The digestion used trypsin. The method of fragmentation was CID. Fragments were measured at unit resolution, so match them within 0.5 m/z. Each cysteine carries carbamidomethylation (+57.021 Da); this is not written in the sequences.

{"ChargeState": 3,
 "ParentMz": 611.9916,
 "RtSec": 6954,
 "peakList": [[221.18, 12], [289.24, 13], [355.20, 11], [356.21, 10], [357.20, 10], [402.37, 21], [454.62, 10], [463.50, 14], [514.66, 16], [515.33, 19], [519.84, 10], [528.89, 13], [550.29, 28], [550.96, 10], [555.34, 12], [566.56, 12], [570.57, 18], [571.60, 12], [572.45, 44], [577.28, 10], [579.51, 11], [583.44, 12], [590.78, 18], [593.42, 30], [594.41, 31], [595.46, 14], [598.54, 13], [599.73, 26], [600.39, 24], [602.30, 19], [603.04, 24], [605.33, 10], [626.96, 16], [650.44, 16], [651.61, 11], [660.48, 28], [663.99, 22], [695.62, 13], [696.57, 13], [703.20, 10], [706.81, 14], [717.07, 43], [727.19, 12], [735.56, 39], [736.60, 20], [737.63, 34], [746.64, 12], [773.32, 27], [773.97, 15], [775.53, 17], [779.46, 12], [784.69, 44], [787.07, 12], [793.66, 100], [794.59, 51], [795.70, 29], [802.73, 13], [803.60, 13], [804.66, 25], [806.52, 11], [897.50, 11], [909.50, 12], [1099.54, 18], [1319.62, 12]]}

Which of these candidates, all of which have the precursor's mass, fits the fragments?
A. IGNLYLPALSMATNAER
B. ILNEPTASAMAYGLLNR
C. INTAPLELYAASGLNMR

Candidate B: ILNEPTASAMAYGLLNR. Matching the b and y ions to the spectrum gives 2 for A, 11 for B and 2 for C.

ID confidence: 0.99
Fragment annotation:
y2 289.24
y3 402.37
y4 515.33
y5 572.45
y6 735.56
y7 806.52
y15²⁺ 804.66
b9 897.50
b11 1099.54
b13 1319.62
b13²⁺ 660.48
b14²⁺ 717.07
y5-NH3 555.34
b6-H2O 650.44
b11²⁺ or b5-NH3 550.29
y6 M+1 736.60